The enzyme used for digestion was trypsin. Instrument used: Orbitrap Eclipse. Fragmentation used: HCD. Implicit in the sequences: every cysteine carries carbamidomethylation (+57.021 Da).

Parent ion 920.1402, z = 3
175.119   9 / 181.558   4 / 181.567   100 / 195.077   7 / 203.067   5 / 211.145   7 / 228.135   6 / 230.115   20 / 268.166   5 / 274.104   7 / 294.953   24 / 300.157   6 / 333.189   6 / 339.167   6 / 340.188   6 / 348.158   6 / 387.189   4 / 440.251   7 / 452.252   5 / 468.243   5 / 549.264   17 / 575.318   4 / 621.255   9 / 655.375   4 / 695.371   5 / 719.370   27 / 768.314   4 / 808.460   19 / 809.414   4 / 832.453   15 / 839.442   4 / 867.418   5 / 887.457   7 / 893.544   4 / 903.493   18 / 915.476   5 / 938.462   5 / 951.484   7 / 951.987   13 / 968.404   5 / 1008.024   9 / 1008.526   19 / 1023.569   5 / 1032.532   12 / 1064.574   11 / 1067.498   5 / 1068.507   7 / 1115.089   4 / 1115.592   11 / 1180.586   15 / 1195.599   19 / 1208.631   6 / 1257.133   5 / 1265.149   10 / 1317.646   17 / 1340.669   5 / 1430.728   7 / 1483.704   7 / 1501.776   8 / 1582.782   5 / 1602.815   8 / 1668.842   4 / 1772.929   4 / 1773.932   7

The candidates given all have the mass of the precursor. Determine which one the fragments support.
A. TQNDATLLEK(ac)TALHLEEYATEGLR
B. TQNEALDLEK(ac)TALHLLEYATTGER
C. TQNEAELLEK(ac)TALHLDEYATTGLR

Answer: A
How many b and y ions does each candidate match? 17 for A, 3 for B and 3 for C.

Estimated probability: 0.99
Fragment ions:
175.119 y1
575.318 y5
809.414 y7
938.462 y8
1067.498 y9
1180.586 y10
1317.646 y11
1430.728 y12
1501.776 y13
1602.815 y14
1772.929 y15
951.484 y16++
1008.024 y17++
1064.574 y18++
1115.089 y19++
1265.149 y22++
230.115 b2
839.442 b8-H2O
300.157 int EGL
951.987 y16++ isotope
1008.526 y17++ isotope
1068.507 y9 isotope
1115.592 y19++ isotope
1773.932 y15 isotope